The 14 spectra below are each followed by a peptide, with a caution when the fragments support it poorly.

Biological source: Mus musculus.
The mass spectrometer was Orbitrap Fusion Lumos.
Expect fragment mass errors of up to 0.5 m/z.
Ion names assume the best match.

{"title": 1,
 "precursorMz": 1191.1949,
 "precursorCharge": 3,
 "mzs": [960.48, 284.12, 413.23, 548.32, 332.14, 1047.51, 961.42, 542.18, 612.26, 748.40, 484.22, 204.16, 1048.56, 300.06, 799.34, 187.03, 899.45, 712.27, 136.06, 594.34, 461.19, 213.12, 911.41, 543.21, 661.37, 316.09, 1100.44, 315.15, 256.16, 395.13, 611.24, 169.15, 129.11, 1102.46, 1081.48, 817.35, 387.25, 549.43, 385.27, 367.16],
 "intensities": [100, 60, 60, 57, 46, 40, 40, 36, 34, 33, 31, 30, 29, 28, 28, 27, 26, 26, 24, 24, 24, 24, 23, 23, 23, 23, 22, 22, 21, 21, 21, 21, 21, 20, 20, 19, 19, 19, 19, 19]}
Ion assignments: no assignments
Matches: none found

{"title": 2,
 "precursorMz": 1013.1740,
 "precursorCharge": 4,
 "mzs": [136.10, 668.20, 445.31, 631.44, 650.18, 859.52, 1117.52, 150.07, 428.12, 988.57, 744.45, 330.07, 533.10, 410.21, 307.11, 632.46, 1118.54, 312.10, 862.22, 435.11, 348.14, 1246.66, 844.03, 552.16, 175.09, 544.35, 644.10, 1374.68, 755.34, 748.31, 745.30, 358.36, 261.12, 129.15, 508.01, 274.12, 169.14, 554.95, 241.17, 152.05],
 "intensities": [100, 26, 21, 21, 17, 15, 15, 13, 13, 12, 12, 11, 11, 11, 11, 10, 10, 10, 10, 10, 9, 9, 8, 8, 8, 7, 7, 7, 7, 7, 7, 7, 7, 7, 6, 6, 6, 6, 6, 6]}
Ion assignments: no assignments
Matches: unidentified

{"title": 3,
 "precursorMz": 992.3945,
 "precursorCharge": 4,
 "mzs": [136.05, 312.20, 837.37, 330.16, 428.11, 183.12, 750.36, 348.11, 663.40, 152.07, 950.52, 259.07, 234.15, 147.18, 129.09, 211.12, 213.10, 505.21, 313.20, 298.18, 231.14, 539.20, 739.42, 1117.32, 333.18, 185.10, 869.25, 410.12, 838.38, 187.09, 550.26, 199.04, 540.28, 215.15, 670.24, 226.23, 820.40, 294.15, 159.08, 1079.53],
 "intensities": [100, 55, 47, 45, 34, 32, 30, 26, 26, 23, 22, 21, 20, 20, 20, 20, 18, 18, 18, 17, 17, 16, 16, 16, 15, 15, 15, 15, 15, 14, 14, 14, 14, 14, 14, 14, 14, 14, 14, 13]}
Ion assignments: no assignments
Matches: unidentified

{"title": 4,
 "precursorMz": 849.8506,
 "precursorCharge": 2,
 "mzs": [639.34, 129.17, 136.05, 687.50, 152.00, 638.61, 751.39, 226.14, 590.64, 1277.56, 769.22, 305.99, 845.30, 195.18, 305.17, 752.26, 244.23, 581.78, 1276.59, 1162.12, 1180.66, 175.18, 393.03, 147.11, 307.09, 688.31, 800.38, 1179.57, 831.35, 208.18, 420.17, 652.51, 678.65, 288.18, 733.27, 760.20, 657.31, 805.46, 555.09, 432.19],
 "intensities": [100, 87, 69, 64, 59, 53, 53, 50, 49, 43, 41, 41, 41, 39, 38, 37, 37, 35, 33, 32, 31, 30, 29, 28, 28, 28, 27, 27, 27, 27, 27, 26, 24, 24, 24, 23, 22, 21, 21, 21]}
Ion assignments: no assignments
Matches: not identified

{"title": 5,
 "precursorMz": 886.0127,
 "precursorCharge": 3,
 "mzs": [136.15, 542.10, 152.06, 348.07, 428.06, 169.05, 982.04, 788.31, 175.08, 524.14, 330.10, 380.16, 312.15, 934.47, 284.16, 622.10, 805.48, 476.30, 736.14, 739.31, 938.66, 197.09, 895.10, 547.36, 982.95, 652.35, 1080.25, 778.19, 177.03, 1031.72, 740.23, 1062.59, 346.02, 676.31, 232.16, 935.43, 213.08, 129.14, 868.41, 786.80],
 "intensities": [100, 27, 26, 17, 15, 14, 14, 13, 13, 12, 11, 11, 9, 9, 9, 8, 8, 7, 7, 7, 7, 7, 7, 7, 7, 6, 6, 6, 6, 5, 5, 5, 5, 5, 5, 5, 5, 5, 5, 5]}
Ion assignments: no assignments
Matches: unknown

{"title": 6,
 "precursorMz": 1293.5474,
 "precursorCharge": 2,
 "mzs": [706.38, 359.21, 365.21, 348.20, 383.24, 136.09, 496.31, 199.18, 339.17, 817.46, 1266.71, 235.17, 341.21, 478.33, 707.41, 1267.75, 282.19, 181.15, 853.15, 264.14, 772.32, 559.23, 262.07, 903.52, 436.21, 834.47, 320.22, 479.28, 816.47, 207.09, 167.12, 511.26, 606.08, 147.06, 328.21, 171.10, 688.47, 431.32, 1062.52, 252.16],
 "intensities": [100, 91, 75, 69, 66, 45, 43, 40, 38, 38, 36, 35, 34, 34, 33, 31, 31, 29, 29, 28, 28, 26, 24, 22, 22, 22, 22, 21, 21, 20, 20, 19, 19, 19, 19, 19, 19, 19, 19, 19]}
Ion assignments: no assignments
Matches: unassigned

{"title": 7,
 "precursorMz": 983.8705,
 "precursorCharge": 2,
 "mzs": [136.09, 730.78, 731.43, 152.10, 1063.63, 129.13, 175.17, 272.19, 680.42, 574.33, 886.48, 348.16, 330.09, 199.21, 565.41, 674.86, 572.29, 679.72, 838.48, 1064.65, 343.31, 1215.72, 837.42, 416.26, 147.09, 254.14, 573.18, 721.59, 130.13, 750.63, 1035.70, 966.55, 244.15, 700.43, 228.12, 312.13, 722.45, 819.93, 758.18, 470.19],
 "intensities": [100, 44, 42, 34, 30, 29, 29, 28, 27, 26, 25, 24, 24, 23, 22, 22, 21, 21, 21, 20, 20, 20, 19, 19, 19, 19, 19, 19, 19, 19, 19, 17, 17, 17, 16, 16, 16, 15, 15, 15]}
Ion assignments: no assignments
Matches: unknown

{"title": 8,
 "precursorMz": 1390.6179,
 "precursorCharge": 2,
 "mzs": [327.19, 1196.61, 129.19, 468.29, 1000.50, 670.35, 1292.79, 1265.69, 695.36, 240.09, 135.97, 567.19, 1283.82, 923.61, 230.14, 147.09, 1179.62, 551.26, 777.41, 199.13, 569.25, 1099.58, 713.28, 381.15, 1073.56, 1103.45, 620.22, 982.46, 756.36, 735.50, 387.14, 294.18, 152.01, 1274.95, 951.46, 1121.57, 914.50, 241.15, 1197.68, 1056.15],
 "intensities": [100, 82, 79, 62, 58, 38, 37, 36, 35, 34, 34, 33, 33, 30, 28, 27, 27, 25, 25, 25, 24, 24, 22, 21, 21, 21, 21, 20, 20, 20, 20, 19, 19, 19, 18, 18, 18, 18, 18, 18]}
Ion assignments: 147.09 y1 +K; 294.18 y2 +F; 381.15 y3 +S; 468.29 y4 +S; 569.25 y5 +T; 670.35 y6 +T; 1000.50 y9 +SNE; 1099.58 y10 +V; 1196.61 y11 +P; 387.14 b3 +EKE; 713.28 b6 +PTK; 923.61 b8 +PL; 1056.15 b18(2+); 129.19 y1-H2O; 551.26 y5-H2O; 982.46 y9-H2O; 1179.62 y11-NH3; 1265.69 y12-H3PO4; 240.09 b2-H2O; 695.36 b6-H2O; 1121.57 b10-H3PO4; 230.14 a2
Matches:
* EKEPTKPLES(ph)PTS(ph)PVSNETTSSFK: about even
* EKEPTKPLES(ph)PT(ph)SPVSNETTSSFK: less likely
* EKEPTKPLESPT(ph)S(ph)PVSNETTSSFK: less likely
Too few site-determining ions to place the modification firmly.

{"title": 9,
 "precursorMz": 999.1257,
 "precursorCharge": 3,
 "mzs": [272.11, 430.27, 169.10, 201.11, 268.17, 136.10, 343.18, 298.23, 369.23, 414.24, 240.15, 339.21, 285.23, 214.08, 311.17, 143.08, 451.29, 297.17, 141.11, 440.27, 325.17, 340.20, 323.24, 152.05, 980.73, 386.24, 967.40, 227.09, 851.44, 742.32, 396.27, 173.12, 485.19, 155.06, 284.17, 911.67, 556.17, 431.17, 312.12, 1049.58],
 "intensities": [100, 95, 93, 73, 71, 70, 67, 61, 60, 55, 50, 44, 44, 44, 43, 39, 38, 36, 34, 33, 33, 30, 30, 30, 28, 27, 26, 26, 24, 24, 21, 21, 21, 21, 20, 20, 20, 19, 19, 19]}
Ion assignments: no assignments
Matches: no peptide assigned

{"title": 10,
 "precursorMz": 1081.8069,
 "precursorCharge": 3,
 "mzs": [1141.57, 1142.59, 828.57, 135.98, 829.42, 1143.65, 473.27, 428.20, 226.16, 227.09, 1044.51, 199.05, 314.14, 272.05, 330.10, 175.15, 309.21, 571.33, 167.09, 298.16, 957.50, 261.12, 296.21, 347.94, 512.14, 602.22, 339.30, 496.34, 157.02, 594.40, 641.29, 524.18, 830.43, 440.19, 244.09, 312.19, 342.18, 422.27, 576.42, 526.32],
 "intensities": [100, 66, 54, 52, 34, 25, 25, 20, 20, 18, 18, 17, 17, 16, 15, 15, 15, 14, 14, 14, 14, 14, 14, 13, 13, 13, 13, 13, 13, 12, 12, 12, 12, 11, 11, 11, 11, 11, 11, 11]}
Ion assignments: no assignments
Matches: no confident match

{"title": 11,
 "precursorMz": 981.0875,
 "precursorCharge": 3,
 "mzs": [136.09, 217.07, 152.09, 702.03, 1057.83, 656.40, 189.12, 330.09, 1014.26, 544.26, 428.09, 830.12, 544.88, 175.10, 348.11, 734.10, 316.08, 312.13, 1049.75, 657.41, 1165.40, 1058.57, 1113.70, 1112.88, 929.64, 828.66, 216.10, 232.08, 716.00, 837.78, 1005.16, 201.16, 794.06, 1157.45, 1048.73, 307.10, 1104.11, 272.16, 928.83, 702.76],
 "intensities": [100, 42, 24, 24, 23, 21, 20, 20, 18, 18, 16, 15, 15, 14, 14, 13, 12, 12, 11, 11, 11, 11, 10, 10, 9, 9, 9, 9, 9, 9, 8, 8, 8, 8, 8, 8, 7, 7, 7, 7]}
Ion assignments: no assignments
Matches: none found

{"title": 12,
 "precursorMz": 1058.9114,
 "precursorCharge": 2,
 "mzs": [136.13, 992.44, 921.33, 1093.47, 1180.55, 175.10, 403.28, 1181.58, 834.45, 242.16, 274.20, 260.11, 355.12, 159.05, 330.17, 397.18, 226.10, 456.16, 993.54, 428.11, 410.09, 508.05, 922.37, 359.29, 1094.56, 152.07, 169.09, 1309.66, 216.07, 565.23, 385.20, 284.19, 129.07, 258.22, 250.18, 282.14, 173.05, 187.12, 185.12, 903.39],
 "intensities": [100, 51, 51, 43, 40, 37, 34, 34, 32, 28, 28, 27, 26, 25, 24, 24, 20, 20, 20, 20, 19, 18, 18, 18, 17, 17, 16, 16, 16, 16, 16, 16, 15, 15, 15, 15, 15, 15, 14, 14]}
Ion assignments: 175.10 y1 +R; 274.20 y2 +V; 403.28 y3 +E; 834.45 y7; 921.33 y8 +S; 992.44 y9 +A; 1093.47 y10 +T; 1180.55 y11 +S; 1309.66 y12 +E; 159.05 b2 +SA; 260.11 b3 +T; 385.20 y3-H2O; 903.39 y8-H2O; 242.16 b3-H2O; 355.12 b4-H2O; 922.37 y8 M+1; 993.54 y9 M+1; 1094.56 y10 M+1; 1181.58 y11 M+1
Matches:
* SATLS(ph)S(ph)TESTASGMQDEVR: about even
* SATLS(ph)ST(ph)ESTASGMQDEVR: less likely
* SATLSS(ph)T(ph)ESTASGMQDEVR: less likely
* SAT(ph)LSS(ph)TESTASGMQDEVR: less likely
Too few site-determining ions to place the modification firmly.

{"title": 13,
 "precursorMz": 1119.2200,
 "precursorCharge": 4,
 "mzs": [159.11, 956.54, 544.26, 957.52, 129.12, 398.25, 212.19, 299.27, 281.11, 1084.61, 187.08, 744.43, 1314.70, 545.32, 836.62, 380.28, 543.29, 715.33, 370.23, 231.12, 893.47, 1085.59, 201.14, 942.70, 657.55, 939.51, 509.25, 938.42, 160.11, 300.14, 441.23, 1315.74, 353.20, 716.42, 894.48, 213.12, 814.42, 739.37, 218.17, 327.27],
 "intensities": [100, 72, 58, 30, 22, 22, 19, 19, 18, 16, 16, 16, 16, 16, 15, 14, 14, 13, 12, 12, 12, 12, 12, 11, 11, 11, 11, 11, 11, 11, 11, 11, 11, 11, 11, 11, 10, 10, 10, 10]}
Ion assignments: no assignments
Matches: not identified

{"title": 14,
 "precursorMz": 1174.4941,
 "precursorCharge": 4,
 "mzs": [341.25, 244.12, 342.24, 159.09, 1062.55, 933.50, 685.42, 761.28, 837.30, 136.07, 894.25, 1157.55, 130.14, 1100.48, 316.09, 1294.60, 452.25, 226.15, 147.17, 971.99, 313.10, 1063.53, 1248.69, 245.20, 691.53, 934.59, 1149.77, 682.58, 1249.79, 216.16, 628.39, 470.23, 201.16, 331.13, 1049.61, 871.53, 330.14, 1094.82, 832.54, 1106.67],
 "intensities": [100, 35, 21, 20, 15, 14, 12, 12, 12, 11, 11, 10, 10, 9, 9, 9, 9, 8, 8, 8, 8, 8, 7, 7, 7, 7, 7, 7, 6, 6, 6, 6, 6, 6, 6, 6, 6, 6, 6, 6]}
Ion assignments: 147.17 y1 +K; 244.12 y2 +P; 341.25 y3 +P; 470.23 y4 +E; 628.39 y6 +SA; 685.42 y7 +G; 832.54 y8 +F; 933.50 y9 +T; 1062.55 y10 +E; 1248.69 y11 +W; 201.16 b2 +AE; 316.09 b3 +D; 761.28 b7; 1100.48 b10 +PLE; 1157.55 b11 +G; 1294.60 b12 +H; 691.53 b13(2+) +S; 837.30 b15(2+) +YQ; 894.25 b16(2+) +N; 1049.61 b19(2+) +S(ph)SG; 130.14 y1-NH3; 226.15 y2-H2O; 452.25 y4-H2O; 971.99 b18-H3PO4(2+); 136.07 Imm-Y; 159.09 Imm-W; 934.59 y9 M+1; 1063.53 y10 M+1; 1249.79 y11 M+1
Matches:
* AEDSSDRPLEGHSYQNS(ph)SGDNSQNSNIDQSFWETFGSAEPPK: less likely
* AEDSSDRPLEGHSYQNSS(ph)GDNSQNSNIDQSFWETFGSAEPPK: less likely
* AEDSSDRPLEGHS(ph)YQNSSGDNSQNSNIDQSFWETFGSAEPPK: less likely
* AEDSSDRPLEGHSYQNSSGDNSQNS(ph)NIDQSFWETFGSAEPPK: less likely
Too few site-determining ions to place the modification firmly.